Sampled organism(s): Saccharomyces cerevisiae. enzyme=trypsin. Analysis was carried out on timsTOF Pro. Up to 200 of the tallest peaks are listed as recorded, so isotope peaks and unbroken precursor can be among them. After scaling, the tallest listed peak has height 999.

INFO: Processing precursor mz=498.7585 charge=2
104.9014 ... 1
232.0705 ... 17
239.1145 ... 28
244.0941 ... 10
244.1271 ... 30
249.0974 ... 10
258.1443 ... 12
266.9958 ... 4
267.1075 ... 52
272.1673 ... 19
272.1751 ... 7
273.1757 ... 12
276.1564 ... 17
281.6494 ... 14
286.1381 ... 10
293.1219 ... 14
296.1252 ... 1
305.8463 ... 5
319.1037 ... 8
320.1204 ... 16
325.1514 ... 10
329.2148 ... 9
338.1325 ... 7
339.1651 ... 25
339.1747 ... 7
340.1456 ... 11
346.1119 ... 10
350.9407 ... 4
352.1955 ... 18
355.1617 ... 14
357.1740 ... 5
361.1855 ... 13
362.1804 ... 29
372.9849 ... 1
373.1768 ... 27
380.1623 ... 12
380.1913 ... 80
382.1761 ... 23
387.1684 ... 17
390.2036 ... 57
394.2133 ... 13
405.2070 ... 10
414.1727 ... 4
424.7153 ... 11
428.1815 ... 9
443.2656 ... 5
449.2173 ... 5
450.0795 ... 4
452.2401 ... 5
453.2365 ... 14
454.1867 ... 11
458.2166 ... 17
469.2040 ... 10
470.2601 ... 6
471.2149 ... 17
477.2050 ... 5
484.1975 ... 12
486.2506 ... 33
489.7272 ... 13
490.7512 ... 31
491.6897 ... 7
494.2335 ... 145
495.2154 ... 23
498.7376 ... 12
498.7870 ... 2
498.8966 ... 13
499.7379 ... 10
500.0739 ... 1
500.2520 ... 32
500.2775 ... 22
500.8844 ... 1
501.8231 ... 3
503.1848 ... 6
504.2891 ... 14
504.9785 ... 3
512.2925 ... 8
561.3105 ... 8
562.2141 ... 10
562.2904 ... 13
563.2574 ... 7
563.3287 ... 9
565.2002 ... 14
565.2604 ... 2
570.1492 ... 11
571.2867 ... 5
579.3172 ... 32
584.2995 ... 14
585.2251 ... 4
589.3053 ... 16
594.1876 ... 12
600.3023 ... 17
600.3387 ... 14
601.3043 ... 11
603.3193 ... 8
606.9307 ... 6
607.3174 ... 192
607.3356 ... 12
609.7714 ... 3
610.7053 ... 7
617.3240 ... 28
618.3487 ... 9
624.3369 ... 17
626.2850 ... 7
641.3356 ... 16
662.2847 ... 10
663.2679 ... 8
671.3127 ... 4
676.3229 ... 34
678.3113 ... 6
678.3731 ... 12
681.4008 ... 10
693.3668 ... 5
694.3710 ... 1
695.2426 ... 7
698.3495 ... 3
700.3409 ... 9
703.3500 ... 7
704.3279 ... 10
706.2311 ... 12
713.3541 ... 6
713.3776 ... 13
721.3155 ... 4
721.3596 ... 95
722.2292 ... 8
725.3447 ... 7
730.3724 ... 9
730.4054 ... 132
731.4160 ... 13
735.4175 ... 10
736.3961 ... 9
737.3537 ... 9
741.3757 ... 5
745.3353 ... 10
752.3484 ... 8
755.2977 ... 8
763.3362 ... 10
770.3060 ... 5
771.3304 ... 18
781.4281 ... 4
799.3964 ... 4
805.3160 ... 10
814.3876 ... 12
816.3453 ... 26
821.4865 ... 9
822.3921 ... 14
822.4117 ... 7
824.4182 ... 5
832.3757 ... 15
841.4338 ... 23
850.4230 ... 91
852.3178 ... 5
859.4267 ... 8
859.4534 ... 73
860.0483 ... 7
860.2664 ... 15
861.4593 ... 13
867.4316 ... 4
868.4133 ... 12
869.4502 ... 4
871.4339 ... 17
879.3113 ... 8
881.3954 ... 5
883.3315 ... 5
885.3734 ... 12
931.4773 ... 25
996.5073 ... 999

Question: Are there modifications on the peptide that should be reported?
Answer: No modification to report.

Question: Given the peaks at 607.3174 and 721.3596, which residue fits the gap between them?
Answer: Taking the difference yields 114.0422, in agreement with asparagine (N), residue mass 114.0429.

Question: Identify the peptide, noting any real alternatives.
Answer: HELNLNEK
Reliability: 99%

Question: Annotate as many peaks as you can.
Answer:
239.1145 → a(2)
249.0974 → b(2)-H2O
258.1443 → y(2)-H2O
267.1075 → b(2)
276.1564 → y(2)
339.1651 → internal ELN-H2O
352.1955 → a(3)
357.1740 → internal ELN
361.1855 → b(6) 2+
362.1804 → b(3)-H2O
380.1913 → b(3)
470.2601 → internal ELNL
471.2149 → internal NLNE
477.2050 → b(4)-NH3
486.2506 → y(4)-NH3
494.2335 → b(4)
589.3053 → b(5)-H2O
600.3023 → y(5)-NH3
601.3043 → y(5)-NH3 iso1
607.3174 → b(5)
617.3240 → y(5)
693.3668 → a(6)
694.3710 → a(6) iso1
703.3500 → b(6)-H2O
704.3279 → b(6)-NH3
713.3776 → y(6)-NH3
721.3596 → b(6)
730.4054 → y(6)
841.4338 → y(7)-H2O
859.4534 → y(7)
996.5073 → p

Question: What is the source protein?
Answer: Uncharacterized protein YHR202W (YHR202W, P38887), residues 361 to 368.

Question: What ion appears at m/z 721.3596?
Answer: m/z 721.3596 is identified as b(6), representing the first 6 residues (HELNLN), charge 1+.